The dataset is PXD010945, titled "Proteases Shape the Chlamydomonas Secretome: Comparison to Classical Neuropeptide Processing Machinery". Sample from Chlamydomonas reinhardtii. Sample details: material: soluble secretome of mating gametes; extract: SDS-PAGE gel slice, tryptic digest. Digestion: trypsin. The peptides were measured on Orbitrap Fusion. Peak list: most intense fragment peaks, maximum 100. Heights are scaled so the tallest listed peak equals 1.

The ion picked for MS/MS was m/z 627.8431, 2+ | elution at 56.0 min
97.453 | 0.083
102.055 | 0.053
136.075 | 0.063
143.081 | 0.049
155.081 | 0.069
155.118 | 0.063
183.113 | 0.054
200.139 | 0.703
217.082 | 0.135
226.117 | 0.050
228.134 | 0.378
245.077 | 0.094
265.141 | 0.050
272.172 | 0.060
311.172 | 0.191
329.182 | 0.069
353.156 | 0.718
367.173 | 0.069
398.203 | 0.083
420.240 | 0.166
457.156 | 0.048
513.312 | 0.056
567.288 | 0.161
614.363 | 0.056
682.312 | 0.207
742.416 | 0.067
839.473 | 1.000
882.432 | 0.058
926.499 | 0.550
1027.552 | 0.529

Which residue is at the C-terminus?
Arginine, symbol R.

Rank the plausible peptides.
1. NLTSPGATAAVPR: 99%

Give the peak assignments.
y2	272.172
y5	513.312
y6	614.363
y8	742.416
y9	839.473
y9²⁺	420.240
y10	926.499
y11	1027.552
b2	228.134
b3	329.182
b3-H2O	311.172
b4-H2O	398.203
a2	200.139
int. AA	143.081
int. PG	155.081
int. PGA	226.117

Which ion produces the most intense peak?
The annotation at m/z 839.473 is y9, which stands for the last 9 residues (PGATAAVPR), charge 1+.

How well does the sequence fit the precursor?
Calculated m/z 627.8437 implies an error of -0.9 ppm.

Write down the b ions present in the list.
b2 and b3.

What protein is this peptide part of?
Uncharacterized protein (CHLRE_12g542300v5, A0A2K3D6U6), residues 257 to 269.